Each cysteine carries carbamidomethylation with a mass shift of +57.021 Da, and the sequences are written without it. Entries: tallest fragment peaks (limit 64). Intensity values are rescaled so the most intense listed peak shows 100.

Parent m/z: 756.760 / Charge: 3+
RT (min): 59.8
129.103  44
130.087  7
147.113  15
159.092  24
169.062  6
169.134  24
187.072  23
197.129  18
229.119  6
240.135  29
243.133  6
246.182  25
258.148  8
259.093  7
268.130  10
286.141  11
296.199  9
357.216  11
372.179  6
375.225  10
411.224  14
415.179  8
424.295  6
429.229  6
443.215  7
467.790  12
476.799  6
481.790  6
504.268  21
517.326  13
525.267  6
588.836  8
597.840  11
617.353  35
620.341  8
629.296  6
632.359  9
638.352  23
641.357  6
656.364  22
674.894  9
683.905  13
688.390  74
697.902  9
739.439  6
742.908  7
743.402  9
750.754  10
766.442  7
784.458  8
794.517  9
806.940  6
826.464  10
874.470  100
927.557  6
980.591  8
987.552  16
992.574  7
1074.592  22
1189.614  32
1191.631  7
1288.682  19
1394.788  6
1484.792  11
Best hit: (carb)-N(deam)QKKIKPVVDSLWALEEVK 0.55; or (carb)-NQ(deam)KKIKPVVDSLWALEEVK 0.45
Protein: Synaptic vesicle membrane protein VAT-1 homolog-like (VAT1L, Q9HCJ6)
Position in protein: 343-361
Fragment annotation for the first candidate: y1+ (147.113), y2+ (246.182), y3+ (375.225), y4+ (504.268), y5+ (617.353), y6+ (688.390), y7+ (874.470), y8+ (987.552), y9+ (1074.592), y10+ (1189.614), y11+ (1288.682), y13+ (1484.792), y13++ (742.908), b8+ (980.591), b11++ (641.357), b12++ (697.902), b14++ (826.464), y1-H2O+ (129.103), y1-NH3+ (130.087), y3-H2O+ (357.216), y7-NH3++ (429.229), b8-H2O++ (481.790), b10-H2O++ (588.836), b11-H2O++ (632.359), prec-H2O+++ (750.754), int. PV-CO (169.134), int. PV (197.129), int. EV (229.119), int. LE (243.133), int. EE (259.093), int. PVV (296.199), int. LEE (372.179), int. PVVD (411.224), int. KPVV (424.295), int. ALEE (443.215), imm. W (159.092)

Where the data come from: Sample from Homo sapiens. The method of fragmentation was HCD.